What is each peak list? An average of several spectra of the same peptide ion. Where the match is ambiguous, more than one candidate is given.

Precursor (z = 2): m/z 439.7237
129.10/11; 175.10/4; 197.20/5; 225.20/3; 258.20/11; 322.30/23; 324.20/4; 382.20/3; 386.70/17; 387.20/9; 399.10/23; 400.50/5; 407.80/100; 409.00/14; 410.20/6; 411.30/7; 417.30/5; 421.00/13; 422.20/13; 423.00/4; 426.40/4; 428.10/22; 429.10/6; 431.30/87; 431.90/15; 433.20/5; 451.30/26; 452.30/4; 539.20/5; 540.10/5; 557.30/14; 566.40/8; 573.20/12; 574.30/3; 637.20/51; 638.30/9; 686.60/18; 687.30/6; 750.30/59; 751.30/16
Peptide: KLADEM(+15.99)R (almost certain, 99%)
Mods: oxidation on M6
Chemical formula: C35H63N11O13S
Theoretical neutral mass: 877.4328 Da
Bond coverage: 6 of 6
Order not fixed by the main ion series: none
Ion assignments:
- y_1, 175.10
- b_2-NH3, 225.20
- y_2, 322.30
- b_4-NH3, 411.30
- b_4, 428.10
- b_4 isotope, 429.10
- y_3-H2O, 433.20
- y_3, 451.30
- y_3 isotope, 452.30
- b_5-H2O, 539.20
- b_5, 557.30
- y_4, 566.40
- y_5, 637.20
- y_5 isotope, 638.30
- b_6-NH3, 687.30
- y_6, 750.30
- y_6 isotope, 751.30

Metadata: Taxonomy: Schizosaccharomyces pombe. Which fragmentation method? CID. Fragment tolerance: 0.5 m/z.